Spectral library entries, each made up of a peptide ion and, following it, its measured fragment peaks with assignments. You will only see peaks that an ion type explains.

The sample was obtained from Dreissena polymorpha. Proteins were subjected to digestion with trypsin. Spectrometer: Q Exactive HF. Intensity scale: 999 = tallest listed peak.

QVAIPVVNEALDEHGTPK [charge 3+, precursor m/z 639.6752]
147.113 281 y1
169.134 999 internal PV-CO
186.123 115 internal VN-CO
197.128 870 internal PV
200.139 920 a2
210.124 106 b2-H2O
214.119 175 internal VN
226.154 223 y2-H2O
228.134 477 b2
244.091 241 internal NE
244.166 647 y2
281.161 544 b3-H2O
282.144 200 b3-NH3
296.195 292 internal PVV
299.172 466 b3
384.220 205 y4-H2O
392.191 101 y7²⁺
394.247 574 b4-H2O
402.235 107 y4
539.294 392 y5
590.363 261 b6-H2O
668.332 237 y6
753.377 280 y14²⁺
783.356 290 y7
896.440 339 y8
967.488 436 y9
1078.504 89 y10-H2O
1096.518 256 y10
1210.574 566 y11
1309.640 344 y12
How sure: firm, 99%

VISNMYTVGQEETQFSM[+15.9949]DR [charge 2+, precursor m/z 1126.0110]
175.119 224 y1
185.165 239 a2
202.082 194 internal SN
213.159 217 b2
315.167 60 internal ISN
333.122 191 internal SNM
396.224 59 b4-H2O
409.153 64 internal NMY
414.235 67 b4
460.215 47 y4-CH4SO
524.212 184 y4
545.275 188 b5
671.284 186 y5
799.335 57 y6
900.384 91 y7
1029.429 167 y8
1094.479 84 y9-CH4SO
1158.481 171 y9
1279.552 999 y11-CH4SO
1326.535 82 y11-NH3
1343.556 906 y11
1378.624 350 y12-CH4SO
1442.619 274 y12
1479.670 428 y13-CH4SO
1543.679 314 y13
1642.738 252 y14-CH4SO
1706.753 154 y14
How sure: good, 90%

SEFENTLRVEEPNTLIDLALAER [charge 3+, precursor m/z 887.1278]
187.144 66 internal TL-CO
189.087 249 a2
197.129 38 internal TL-H2O
198.087 38 internal NT-H2O
201.124 41 internal VE-CO
212.103 191 internal PN
215.139 41 internal TL
216.097 62 internal NT
217.082 562 b2
229.118 49 internal VE
277.119 47 internal EF
295.139 251 internal PNT-H2O
304.161 38 y2
313.150 246 internal PNT
358.170 36 y3-NH3
364.148 114 b3
375.199 152 y3
426.238 40 internal PNTL
488.282 171 y4
559.318 300 y5
672.405 540 y6
787.431 770 y7
900.515 999 y8
1013.599 317 y9
1084.092 49 y19²⁺
1114.654 197 y10
1205.580 324 b10
1228.691 109 y11
1306.625 243 a11
1317.603 61 b11-NH3
1325.748 271 y12
1334.623 662 b11
How sure: firm, 99%

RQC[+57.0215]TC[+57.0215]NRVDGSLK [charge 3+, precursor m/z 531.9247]
112.088 37 imm(R-NH3)
129.102 577 y1-H2O
130.086 761 y1-NH3
147.113 585 y1
260.197 39 y2
404.249 94 y4
480.198 34 b7-NH3²⁺
488.714 36 b7²⁺
519.280 35 y5
546.249 32 b4
587.247 170 b9-NH3²⁺
595.762 618 b9²⁺
624.276 256 b10²⁺
658.782 267 b11-H2O²⁺
667.789 650 b11²⁺
706.280 34 b5
710.334 999 y12-H2O²⁺
724.335 168 b12²⁺
959.393 49 b7-NH3
How sure: firm, 99%

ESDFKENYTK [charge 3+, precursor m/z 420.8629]
88.040 142 imm(D)
102.055 180 a1
120.081 851 imm(F)
129.102 999 y1-H2O
130.086 321 y1-NH3
136.076 284 imm(Y)
147.113 433 y1
189.086 41 a2
199.071 118 b2-H2O
230.150 32 y2-H2O
248.160 173 y2
276.169 49 internal FK
383.190 43 y6-NH3²⁺
391.706 51 y6²⁺
411.223 43 y3
456.729 41 y7-NH3²⁺
465.237 143 y7²⁺
522.752 45 y8²⁺
525.265 33 y4
636.300 45 y5-H2O
637.285 30 y5-NH3
654.313 149 y5
782.398 49 y6
How sure: firm, 99%